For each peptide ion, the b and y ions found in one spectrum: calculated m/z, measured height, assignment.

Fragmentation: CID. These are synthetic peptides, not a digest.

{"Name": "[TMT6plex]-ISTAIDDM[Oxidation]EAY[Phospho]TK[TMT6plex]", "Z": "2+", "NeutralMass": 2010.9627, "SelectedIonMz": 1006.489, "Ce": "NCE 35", "msms": [[945.5090,1000,"b7+"],[830.4821,970,"b6+"],[1182.4951,510,"y7+"],[1067.4681,490,"y6+"],[715.4551,310,"b5+"],[602.3711,290,"b4+"],[791.3902,270,"y4+"],[1297.5221,220,"y8+"],[376.2757,180,"y1+"],[343.2543,140,"b1+"],[720.3531,140,"y3+"],[477.3234,130,"y2+"],[531.3340,130,"b3+"],[1669.7229,130,"y12+"],[1221.5870,120,"b9+"],[430.2863,90,"b2+"],[1410.6061,90,"y9+"],[1292.6241,80,"b10+"],[1481.6432,70,"y10+"],[1535.6538,60,"b11+"],[1092.5444,50,"b8+"],[1582.6909,50,"y11+"],[1636.7015,40,"b12+"],[920.4328,30,"y5+"],[705.8067,10,"y9++"],[835.3651,10,"y12++"]]}

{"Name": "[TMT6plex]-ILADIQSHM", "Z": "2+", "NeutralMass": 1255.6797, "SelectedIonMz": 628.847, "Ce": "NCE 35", "msms": [[642.4024,1000,"b4+"],[883.5450,820,"b6+"],[970.5771,800,"b7+"],[554.3217,670,"b8++"],[615.2919,440,"y5+"],[755.4865,320,"b5+"],[287.1172,260,"y2+"],[374.1493,220,"y3+"],[343.2543,110,"b1+"],[914.4400,100,"y8+"],[456.3383,90,"b2+"],[527.3754,90,"b3+"],[801.3560,50,"y7+"],[502.2079,40,"y4+"],[730.3188,30,"y6+"],[457.7237,20,"y8++"]]}

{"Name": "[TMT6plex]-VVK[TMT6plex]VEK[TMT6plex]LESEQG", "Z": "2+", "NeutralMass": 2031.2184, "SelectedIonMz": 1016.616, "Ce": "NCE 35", "msms": [[807.0339,1000,"b8++"],[915.0712,910,"b10++"],[979.1005,760,"b11++"],[884.6334,470,"b4+"],[742.5126,370,"b7++"],[850.5499,300,"b9++"],[685.9706,260,"b6++"],[785.5649,260,"b3+"],[852.5009,220,"y11++"],[1247.6681,140,"y9+"],[1148.5996,120,"y8+"],[802.9666,80,"y10++"],[1703.9944,80,"y11+"],[1604.9259,70,"y10+"],[329.2386,40,"b1+"],[428.3070,40,"b2+"],[1370.9338,40,"b6+"],[1019.5571,20,"y7+"],[1484.0179,20,"b7+"],[624.3376,10,"y9++"]]}

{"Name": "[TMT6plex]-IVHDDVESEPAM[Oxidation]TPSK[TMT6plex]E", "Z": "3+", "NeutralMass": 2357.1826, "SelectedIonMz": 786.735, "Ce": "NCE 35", "msms": [[553.2917,1000,"y8++"],[689.4031,810,"y4+"],[1253.6211,590,"b9+"],[627.3142,580,"b9++"],[835.4007,430,"b13++"],[1105.5760,390,"y8+"],[711.3591,270,"b11++"],[519.2769,250,"b7++"],[1106.0720,220,"b16++"],[1037.5465,150,"b7+"],[675.8406,130,"b10++"],[562.7929,120,"b8++"],[937.4862,110,"y6+"],[405.2214,90,"b5++"],[454.7556,90,"b6++"],[775.3845,80,"y12++"],[505.3183,70,"y2+"],[592.3503,70,"y3+"],[908.5039,70,"b6+"],[694.4086,60,"b4+"],[1008.5233,60,"y7+"],[661.3290,50,"y10++"],[790.4508,50,"y5+"],[345.2052,40,"y4++"],[579.3816,40,"b3+"],[809.4355,40,"b5+"],[1124.5785,40,"b8+"],[469.2467,30,"y6++"],[725.8503,30,"y11++"],[395.7290,20,"y5++"],[442.3227,20,"b2+"],[958.9409,20,"y15++"],[1234.6187,20,"y9+"],[1321.6508,20,"y10+"],[1421.7109,20,"b11+"],[343.2543,10,"b1+"],[504.7653,10,"y7++"],[927.4431,10,"b15++"]]}

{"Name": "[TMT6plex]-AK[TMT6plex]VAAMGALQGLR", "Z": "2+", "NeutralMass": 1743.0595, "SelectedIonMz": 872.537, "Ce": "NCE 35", "msms": [[544.3386,1000,"b7++"],[828.5707,432,"b4+"],[728.9391,273,"b11++"],[757.5336,273,"b3+"],[1569.9551,273,"b12+"],[301.2073,250,"b1+"],[700.4284,250,"b10++"],[845.4662,250,"y8+"],[785.4812,227,"b12++"],[473.2831,182,"y4+"],[658.4652,182,"b2+"],[722.4370,182,"y12++"],[987.5404,182,"y10+"],[579.8571,159,"b8++"],[1086.6088,136,"y11+"],[586.3671,114,"y5+"],[1158.7069,114,"b8+"],[636.3991,91,"b9++"],[714.4257,91,"y7+"],[899.6078,91,"b5+"],[1087.6698,91,"b7+"],[1271.7910,91,"b9+"],[345.2245,68,"y3+"],[916.5033,68,"y9+"],[1030.6483,68,"b6+"],[329.2057,45,"y6++"],[357.7165,45,"y7++"],[515.8278,45,"b6++"],[657.4042,45,"y6+"],[1399.8496,45,"b10+"],[1443.8667,45,"y12+"],[458.7553,23,"y9++"],[494.2738,23,"y10++"],[543.8080,23,"y11++"]]}

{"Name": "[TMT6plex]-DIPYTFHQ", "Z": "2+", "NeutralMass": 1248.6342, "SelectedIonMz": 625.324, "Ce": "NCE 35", "msms": [[966.5134,1000,"b6+"],[552.2898,800,"b7++"],[819.4450,300,"b5+"],[284.1353,210,"y2+"],[458.2812,190,"b2+"],[345.1971,140,"b1+"],[718.3973,140,"b4+"],[792.3675,120,"y6+"],[1103.5723,90,"b7+"],[431.2037,70,"y3+"],[532.2514,60,"y4+"],[905.4516,50,"y7+"],[266.6294,20,"y4++"],[555.3340,20,"b3+"]]}

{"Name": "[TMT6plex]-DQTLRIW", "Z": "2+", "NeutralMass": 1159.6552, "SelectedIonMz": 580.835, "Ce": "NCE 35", "msms": [[422.2479,1000,"b5++"],[816.4727,410,"y6+"],[345.1971,340,"b1+"],[478.7899,170,"b6++"],[687.3875,130,"b4+"],[688.4141,130,"y5+"],[408.7400,120,"y6++"],[574.3034,90,"b3+"],[318.1812,50,"y2+"],[473.2557,50,"b2+"],[474.2823,50,"y3+"],[587.3664,30,"y4+"],[205.0972,20,"y1+"],[843.4886,20,"b5+"]]}

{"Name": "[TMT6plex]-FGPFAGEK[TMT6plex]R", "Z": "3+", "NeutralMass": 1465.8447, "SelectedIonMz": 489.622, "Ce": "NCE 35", "msms": [[646.8738,1000,"b8++"],[545.8140,860,"y8++"],[935.4824,600,"b7+"],[434.2601,580,"b2+"],[678.3813,480,"b4+"],[175.1190,300,"y1+"],[936.5464,300,"y6+"],[377.2386,220,"b1+"],[517.3032,200,"y7++"],[749.4184,200,"b5+"],[468.7769,140,"y6++"],[395.2426,120,"y5++"],[532.3768,120,"y2+"],[359.7241,100,"y4++"],[806.4398,80,"b6+"],[718.4409,40,"y4+"],[331.2133,20,"y3++"],[531.3129,20,"b3+"],[789.4780,20,"y5+"]]}

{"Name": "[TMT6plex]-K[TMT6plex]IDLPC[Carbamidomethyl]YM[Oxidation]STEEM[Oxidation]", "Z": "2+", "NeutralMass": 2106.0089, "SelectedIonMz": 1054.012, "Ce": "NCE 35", "msms": [[815.5391,1000,"b3+"],[928.6232,524,"b4+"],[971.4888,426,"b12++"],[906.9675,328,"b11++"],[1292.4844,213,"y10+"],[1179.4003,180,"y9+"],[587.4281,98,"b1+"],[748.4063,98,"b8++"],[1348.7699,98,"b7+"],[700.5121,82,"b2+"],[791.9223,82,"b9++"],[842.4462,82,"b10++"],[674.8886,66,"b7++"],[1185.7065,66,"b6+"],[1495.8053,66,"b8+"],[593.3569,33,"b6++"],[922.3168,33,"y7+"],[1025.6759,33,"b5+"],[612.2181,16,"y5+"],[759.2535,16,"y6+"],[1582.8374,16,"b9+"],[1683.8850,16,"b10+"],[1812.9276,16,"b11+"]]}

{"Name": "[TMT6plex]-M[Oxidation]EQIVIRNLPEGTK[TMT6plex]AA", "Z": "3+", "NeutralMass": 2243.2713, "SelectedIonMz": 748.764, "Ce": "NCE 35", "msms": [[902.5145,1000,"y7+"],[676.4191,667,"y5+"],[870.0225,667,"y14++"],[934.5438,667,"y15++"],[784.9370,333,"b11++"]]}

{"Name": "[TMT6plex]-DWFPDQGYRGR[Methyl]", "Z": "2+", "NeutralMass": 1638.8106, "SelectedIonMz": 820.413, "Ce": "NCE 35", "msms": [[648.3176,1000,"y10++"],[890.4246,650,"b5+"],[750.4006,450,"y6+"],[726.3489,130,"b10++"],[678.3448,120,"b3+"],[345.1971,80,"b1+"],[375.7039,70,"y6++"],[531.2765,70,"b2+"],[1295.6279,60,"y10+"],[775.3976,50,"b4+"],[481.7438,40,"y8++"],[962.4802,40,"y8+"],[622.3420,20,"y5+"],[697.8382,20,"b9++"],[1018.4832,20,"b6+"],[555.2780,10,"y9++"],[1109.5487,10,"y9+"],[1451.6906,10,"b10+"]]}

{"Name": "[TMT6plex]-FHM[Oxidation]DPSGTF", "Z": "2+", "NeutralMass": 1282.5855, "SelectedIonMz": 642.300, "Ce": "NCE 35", "msms": [[776.3599,1000,"b4+"],[559.7606,683,"b8++"],[508.2402,550,"y5+"],[509.2367,400,"b7++"],[514.2975,267,"b2+"],[388.6836,250,"b4++"],[480.7260,200,"b6++"],[661.3329,133,"b3+"],[623.2672,67,"y6+"],[377.2386,50,"b1+"],[437.2100,50,"b5++"],[770.3026,50,"y7+"],[960.4446,50,"b6+"],[1017.4661,50,"b7+"],[267.1339,33,"y2+"],[873.4127,33,"b5+"],[907.3615,17,"y8+"]]}

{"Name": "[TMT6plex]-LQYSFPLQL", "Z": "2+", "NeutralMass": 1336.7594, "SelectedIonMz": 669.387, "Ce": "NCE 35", "msms": [[868.4766,1000,"b5+"],[470.2973,500,"y4+"],[471.3128,130,"b2+"],[1078.6134,130,"b7+"],[721.4082,60,"b4+"],[867.4611,60,"y7+"],[260.1605,40,"y2+"],[617.3657,40,"y5+"],[634.3762,40,"b3+"],[704.3978,20,"y6+"]]}

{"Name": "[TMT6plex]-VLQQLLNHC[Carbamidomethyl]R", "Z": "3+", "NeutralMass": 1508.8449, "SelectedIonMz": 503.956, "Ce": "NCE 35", "msms": [[699.3355,1000,"y5+"],[586.2515,860,"y4+"],[698.4398,750,"b4+"],[570.3813,390,"b3+"],[442.3227,340,"b2+"],[812.4196,300,"y6+"],[811.5239,290,"b5+"],[472.2085,280,"y3+"],[350.1714,220,"y5++"],[335.1496,190,"y2+"],[293.6294,170,"y4++"],[588.3585,120,"b8++"],[329.2386,100,"b1+"],[924.6080,80,"b6+"],[668.3738,70,"b9++"],[236.6079,60,"y3++"],[1038.6509,40,"b7+"],[470.7427,30,"y7++"],[940.4781,30,"y7+"],[175.1190,20,"y1+"],[591.3140,20,"y9++"]]}